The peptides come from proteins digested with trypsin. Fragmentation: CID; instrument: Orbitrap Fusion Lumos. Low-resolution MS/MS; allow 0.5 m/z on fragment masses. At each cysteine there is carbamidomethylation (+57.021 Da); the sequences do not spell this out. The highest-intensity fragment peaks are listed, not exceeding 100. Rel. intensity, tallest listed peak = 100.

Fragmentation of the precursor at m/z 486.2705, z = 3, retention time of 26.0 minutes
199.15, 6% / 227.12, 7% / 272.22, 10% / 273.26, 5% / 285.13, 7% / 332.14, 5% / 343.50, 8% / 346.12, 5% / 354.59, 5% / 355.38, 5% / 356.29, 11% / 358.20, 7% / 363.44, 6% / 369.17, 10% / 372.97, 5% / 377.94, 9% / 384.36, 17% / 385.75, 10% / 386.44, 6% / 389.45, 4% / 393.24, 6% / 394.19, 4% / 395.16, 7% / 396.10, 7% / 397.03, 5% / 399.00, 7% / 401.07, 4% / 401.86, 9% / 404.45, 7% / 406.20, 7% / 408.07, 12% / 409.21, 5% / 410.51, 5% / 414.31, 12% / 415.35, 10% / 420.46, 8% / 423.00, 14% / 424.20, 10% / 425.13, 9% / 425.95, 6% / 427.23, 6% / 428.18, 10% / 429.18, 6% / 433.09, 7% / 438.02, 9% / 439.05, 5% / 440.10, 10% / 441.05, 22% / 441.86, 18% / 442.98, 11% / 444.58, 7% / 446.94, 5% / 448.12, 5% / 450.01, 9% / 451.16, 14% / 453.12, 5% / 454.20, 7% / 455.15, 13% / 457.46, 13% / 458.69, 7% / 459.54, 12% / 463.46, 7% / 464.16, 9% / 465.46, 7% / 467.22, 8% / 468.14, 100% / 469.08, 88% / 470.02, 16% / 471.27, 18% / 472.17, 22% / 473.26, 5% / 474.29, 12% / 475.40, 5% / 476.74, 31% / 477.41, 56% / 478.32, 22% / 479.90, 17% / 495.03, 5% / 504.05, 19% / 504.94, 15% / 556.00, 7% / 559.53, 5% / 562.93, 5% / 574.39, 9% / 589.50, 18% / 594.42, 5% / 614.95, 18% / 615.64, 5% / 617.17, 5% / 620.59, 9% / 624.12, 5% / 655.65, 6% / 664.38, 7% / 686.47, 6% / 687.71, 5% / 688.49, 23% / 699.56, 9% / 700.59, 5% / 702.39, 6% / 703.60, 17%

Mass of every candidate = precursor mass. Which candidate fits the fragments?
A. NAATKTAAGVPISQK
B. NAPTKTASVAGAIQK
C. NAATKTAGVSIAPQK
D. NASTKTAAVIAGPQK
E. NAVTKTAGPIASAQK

E

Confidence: 0.85
Ions assigned: 346.12 (y3) | 472.17 (y10^2+) | 285.13 (b3) | 686.47 (b7) | 477.41 (b10^2+) | 369.17 (b4-NH3) | 468.14 (b10-H2O^2+)